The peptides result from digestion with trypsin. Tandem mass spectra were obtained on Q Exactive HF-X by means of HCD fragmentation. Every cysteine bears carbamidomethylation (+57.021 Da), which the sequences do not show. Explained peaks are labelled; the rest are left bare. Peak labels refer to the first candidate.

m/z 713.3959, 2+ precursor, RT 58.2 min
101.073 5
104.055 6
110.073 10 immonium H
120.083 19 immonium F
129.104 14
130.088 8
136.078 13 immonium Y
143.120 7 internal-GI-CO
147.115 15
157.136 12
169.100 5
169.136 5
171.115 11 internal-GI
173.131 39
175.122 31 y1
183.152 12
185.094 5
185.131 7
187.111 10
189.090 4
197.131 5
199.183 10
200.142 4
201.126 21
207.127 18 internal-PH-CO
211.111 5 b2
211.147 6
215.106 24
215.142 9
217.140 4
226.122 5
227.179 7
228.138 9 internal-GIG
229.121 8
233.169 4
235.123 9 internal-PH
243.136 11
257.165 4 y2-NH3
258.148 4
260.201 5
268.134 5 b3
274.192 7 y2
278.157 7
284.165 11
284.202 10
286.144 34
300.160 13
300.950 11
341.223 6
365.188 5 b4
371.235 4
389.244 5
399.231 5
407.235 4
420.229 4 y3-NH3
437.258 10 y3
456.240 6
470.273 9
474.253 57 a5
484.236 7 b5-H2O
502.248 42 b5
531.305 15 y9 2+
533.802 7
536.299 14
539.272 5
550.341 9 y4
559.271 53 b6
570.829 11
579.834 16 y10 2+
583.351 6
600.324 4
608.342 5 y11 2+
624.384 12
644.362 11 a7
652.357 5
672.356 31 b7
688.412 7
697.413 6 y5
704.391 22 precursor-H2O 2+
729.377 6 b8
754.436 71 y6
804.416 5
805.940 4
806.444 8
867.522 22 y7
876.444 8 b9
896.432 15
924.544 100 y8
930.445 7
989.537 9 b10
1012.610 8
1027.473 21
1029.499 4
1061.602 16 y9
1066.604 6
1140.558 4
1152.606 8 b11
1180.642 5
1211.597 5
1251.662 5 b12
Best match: LN(-nh3)GPHGIGFLYVR
Assignment confidence: moderate, 70%
Lower-ranked matches: another sequence or form - very low, 30%